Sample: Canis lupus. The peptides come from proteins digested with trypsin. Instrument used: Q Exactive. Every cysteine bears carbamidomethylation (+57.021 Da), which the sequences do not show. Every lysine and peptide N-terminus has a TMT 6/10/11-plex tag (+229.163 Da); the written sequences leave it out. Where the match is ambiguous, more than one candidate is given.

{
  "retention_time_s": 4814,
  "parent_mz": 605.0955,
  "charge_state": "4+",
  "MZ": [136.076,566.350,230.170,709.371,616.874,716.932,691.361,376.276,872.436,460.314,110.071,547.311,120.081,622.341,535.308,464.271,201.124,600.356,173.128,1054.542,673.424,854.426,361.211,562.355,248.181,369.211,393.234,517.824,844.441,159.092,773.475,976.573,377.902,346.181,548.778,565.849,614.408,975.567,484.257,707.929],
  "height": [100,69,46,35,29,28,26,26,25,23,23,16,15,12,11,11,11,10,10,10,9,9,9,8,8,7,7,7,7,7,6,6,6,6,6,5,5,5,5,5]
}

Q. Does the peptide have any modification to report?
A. No modification to report.

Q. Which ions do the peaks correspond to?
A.
- 376.28: y1 +K
- 562.36: y2 +W
- 460.31: y3++ +K
- 517.82: y4++ +D
- 566.35: y5++ +P
- 377.90: y5+++
- 616.87: y6++ +T
- 716.93: y8++ +SL
- 773.48: y9++ +L
- 393.23: b1 +Y
- 464.27: b2 +A
- 535.31: b3 +A
- 622.34: b4 +S
- 709.37: b5 +S
- 872.44: b6 +Y
- 707.93: y8-H2O++
- 691.36: b5-H2O
- 854.43: b6-H2O
- 1054.54: b8-H2O
- 844.44: a6
- 173.13: internal LS-CO
- 201.12: internal LS
- 136.08: immonium Y
- 159.09: immonium W
- 230.17: whole tag

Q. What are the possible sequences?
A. YAASSYLSLTPDKWK (99%)

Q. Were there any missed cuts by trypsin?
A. Cleavage was missed after K13, for a total of 1.